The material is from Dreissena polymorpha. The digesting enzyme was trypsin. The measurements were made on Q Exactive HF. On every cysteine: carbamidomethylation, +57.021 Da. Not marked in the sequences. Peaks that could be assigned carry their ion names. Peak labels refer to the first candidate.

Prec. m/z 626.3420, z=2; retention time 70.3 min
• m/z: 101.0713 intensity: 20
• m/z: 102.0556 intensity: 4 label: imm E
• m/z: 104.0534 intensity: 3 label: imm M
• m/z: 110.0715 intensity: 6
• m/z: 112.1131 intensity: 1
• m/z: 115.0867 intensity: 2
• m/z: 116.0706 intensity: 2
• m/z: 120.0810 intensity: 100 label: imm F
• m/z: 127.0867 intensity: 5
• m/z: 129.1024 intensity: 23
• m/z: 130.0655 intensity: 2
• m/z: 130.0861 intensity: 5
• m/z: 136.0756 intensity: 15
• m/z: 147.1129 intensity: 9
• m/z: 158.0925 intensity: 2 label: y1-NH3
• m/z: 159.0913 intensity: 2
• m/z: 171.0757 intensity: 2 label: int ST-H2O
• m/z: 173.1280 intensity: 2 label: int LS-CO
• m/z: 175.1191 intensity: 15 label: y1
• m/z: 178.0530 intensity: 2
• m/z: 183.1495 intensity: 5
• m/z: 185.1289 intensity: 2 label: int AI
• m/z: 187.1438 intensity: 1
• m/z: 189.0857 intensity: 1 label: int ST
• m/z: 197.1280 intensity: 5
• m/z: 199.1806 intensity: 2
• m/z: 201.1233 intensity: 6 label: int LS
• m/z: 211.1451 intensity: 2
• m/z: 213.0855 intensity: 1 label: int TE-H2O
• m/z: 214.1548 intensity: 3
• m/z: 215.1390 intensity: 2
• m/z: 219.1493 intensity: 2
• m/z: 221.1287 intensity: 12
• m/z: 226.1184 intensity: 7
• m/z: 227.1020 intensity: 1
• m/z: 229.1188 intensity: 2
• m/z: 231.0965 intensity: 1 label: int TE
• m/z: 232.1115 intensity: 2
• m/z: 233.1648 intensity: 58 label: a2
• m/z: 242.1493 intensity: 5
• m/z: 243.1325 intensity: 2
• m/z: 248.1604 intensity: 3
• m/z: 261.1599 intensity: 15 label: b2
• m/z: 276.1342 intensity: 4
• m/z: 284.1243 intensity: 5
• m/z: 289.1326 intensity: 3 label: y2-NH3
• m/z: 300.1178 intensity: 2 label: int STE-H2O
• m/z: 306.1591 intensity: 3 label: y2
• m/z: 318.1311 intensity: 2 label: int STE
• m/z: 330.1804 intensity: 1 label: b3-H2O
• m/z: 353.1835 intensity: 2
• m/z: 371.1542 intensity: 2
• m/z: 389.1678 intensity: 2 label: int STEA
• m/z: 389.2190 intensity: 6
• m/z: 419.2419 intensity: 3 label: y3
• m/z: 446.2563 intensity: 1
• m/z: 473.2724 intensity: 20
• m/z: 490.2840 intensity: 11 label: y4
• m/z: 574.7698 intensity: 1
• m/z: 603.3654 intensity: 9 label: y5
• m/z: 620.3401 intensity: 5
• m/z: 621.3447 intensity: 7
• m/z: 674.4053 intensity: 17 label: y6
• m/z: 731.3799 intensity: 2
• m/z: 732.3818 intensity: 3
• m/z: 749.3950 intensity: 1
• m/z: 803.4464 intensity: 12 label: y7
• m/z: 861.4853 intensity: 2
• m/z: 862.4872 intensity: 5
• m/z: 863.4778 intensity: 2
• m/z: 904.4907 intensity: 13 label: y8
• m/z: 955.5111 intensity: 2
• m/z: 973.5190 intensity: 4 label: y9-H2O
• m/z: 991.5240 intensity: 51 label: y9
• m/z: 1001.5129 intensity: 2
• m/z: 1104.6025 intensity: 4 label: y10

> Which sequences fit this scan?
  FLSTEAIAIMR (99%)

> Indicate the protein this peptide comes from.
protein kinase C (DPMN_157110, A0A9D4EHH7), residues 877 to 887.